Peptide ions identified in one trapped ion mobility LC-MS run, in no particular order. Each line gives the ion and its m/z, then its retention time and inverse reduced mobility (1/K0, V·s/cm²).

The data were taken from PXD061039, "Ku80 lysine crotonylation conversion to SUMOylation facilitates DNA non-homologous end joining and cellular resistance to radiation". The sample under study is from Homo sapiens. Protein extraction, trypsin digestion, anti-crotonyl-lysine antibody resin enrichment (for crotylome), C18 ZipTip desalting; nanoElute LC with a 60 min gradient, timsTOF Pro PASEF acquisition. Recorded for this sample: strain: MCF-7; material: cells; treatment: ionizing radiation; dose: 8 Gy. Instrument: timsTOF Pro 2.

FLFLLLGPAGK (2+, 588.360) RT 79.2 min; 1/K0 = 0.917
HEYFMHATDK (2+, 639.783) RT 6.1 min; 1/K0 = 0.944
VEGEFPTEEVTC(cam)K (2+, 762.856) RT 25.2 min; 1/K0 = 1.030
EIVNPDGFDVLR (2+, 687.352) RT 53.4 min; 1/K0 = 0.982
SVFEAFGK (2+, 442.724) RT 30.5 min; 1/K0 = 0.789
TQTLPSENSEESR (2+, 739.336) RT 7.4 min; 1/K0 = 0.989
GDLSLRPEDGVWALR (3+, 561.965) RT 50.6 min; 1/K0 = 0.832
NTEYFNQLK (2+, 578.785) RT 21.3 min; 1/K0 = 0.892
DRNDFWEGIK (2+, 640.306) RT 32.7 min; 1/K0 = 0.946
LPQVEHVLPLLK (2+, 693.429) RT 51.5 min; 1/K0 = 1.021
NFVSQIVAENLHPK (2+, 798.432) RT 48.0 min; 1/K0 = 1.133
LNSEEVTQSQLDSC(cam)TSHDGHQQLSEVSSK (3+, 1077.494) RT 21.9 min; 1/K0 = 1.099
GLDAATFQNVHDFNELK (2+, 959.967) RT 45.4 min; 1/K0 = 1.246
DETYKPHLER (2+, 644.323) RT 6.6 min; 1/K0 = 0.970
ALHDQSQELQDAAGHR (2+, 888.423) RT 7.6 min; 1/K0 = 1.118
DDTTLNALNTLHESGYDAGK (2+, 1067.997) RT 41.4 min; 1/K0 = 1.264
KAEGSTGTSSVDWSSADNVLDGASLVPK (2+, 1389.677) RT 58.5 min; 1/K0 = 1.335
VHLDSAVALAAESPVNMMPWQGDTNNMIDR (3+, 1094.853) RT 75.6 min; 1/K0 = 1.093
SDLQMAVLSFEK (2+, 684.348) RT 56.7 min; 1/K0 = 0.981
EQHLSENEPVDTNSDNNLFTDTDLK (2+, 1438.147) RT 42.2 min; 1/K0 = 1.325